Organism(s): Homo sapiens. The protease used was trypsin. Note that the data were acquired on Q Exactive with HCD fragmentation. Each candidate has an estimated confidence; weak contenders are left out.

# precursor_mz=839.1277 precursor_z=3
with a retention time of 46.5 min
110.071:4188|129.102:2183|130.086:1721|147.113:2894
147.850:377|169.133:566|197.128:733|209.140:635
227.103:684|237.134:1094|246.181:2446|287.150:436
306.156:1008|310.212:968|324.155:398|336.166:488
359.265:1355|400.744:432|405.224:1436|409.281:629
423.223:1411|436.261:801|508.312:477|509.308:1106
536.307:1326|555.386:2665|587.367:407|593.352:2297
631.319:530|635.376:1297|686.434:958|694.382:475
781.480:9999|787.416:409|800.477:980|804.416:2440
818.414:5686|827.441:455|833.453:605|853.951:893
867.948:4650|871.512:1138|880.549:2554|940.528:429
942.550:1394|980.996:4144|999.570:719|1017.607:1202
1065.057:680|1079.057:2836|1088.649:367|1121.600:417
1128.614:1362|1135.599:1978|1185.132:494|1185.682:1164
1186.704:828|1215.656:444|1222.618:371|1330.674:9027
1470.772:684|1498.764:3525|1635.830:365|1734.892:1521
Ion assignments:
| m/z | ion |
|---|---|
| 147.113 | y1 +K |
| 246.181 | y2 +V |
| 359.265 | y3 +L |
| 555.386 | y5 +PV |
| 781.480 | y7 +PE |
| 880.549 | y8 +V |
| 1017.607 | y9 +H |
| 509.308 | y9++ |
| 1088.649 | y10 +A |
| 593.352 | y11++ +P |
| 694.382 | y13++ +SD |
| 787.416 | y15++ +GE |
| 587.367 | b5 |
| 686.434 | b6 +V |
| 800.477 | b7 +N |
| 400.744 | b7++ |
| 871.512 | b8 +A |
| 436.261 | b8++ |
| 942.550 | b9 +A |
| 999.570 | b10 +G |
| 1128.614 | b11 +E |
| 1215.656 | b12 +S |
| 1330.674 | b13 +D |
| 1498.764 | b15 +PA |
| 1635.830 | b16 +H |
| 818.414 | b16++ |
| 1734.892 | b17 +V |
| 867.948 | b17++ |
| 980.996 | b19++ +PE |
| 1079.057 | b21++ +PV |
| 1135.599 | b22++ +L |
| 1185.132 | b23++ +V |
| 129.102 | y1-H2O |
| 130.086 | y1-NH3 |
| 536.307 | y10-NH3++ |
| 287.150 | b2-NH3 |
| 1470.772 | a15 |
| 833.453 | precursor-NH3+++ |
| 169.133 | internal VP-CO |
| 197.128 | internal VP |
| 209.140 | internal HV-CO |
| 227.103 | internal PE |
| 237.134 | internal HV |
| 306.156 | internal PAH |
| 310.212 | internal PVL |
| 324.155 | internal PEP |
| 405.224 | internal PAHV |
| 409.281 | internal PVLV |
| 423.223 | internal VPEP |
| 631.319 | internal PAHVPE |
| 635.376 | internal PEPVLV |
| 110.071 | imm H |
Candidates, best first:
1. FRVLAVNAAGESDPAHVPEPVLVK, 99%
PTMs: none
Calculated monoisotopic mass: 2514.3595 Da
Mass error: +0.7 ppm
Matched intensity: 91%
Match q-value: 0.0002
Source protein: Titin (TTN, Q8WZ42)